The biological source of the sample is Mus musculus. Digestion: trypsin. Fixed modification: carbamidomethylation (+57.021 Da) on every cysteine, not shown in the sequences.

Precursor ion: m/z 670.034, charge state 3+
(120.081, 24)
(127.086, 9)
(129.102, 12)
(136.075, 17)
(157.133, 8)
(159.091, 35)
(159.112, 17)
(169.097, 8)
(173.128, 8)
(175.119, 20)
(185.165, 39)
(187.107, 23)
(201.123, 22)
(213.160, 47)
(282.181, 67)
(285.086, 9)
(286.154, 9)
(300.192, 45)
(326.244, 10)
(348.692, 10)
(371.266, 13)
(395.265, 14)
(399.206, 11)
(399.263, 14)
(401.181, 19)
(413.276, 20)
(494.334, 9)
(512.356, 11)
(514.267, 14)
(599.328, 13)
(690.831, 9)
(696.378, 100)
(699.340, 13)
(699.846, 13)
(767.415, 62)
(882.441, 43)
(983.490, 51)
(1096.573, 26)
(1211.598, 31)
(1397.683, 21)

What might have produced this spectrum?
VSLVLVWDLTDAPSLSHR (99%)

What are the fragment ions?
159.091 immonium W
159.112 a2
169.097 b2-H2O
173.128 internal-SL-CO
175.119 y1
185.165 internal-LV-CO
187.107 b2
201.123 internal-SL
213.160 internal-LV
282.181 b3-H2O
286.154 internal-VW
300.192 b3
326.244 internal-LVL
348.692 y6++
371.266 a4
399.206 y3
399.263 b4
401.181 internal-VWD
413.276 internal-SLVL
494.334 b5-H2O
514.267 internal-LVWD
599.328 y5
690.831 y12-NH3++
696.378 y6
699.340 y12++
699.846 y12++ 13C
767.415 y7
882.441 y8
983.490 y9
1096.573 y10
1211.598 y11
1397.683 y12

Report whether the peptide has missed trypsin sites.
No missed cleavages.

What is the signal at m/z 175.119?
Peak m/z 175.119 -> y1: the last residue (R), charge 1+.

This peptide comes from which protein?
UNC5C-like protein (Unc5cl, Q6R653), residues 139 to 156.

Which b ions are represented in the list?
b2, b3 and b4.